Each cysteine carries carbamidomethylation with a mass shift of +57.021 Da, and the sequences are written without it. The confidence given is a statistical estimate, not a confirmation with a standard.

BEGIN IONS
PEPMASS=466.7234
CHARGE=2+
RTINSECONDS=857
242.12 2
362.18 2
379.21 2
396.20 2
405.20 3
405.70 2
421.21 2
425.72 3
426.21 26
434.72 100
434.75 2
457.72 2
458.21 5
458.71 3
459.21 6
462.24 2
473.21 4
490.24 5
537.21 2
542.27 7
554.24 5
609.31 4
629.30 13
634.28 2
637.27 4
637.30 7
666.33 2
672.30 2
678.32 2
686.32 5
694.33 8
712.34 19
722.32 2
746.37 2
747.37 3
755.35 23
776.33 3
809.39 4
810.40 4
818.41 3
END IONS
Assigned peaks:
379.21,y3 +FGR
542.27,y4 +Y
629.30,y5 +S
776.33,y6 +M[+15.9949]
554.24,b4
362.18,y3-NH3
712.34,y6-CH4SO
490.24,b4-CH4SO
537.21,b4-NH3
637.30,b5-CH4SO
694.33,b6-CH4SO
434.72,precursor-CH4SO²⁺
457.72,precursor-H2O²⁺
458.21,precursor-NH3²⁺
Leading candidate: RM[+15.9949]SYFGR (0.90)
Mods: oxidation on M2 | Intensity explained: 60% | Bond coverage: 4 of 6 | Precursor neutral mass: 931.432 Da

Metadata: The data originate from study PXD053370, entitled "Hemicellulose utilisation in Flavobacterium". Taxonomy: Flavobacterium sp. F52. Sample conditions: strain: DSM2064 (UW101); material: whole cells; medium: minimal A medium with xyloglucan. The digesting enzyme was trypsin. Data acquired on Orbitrap Fusion.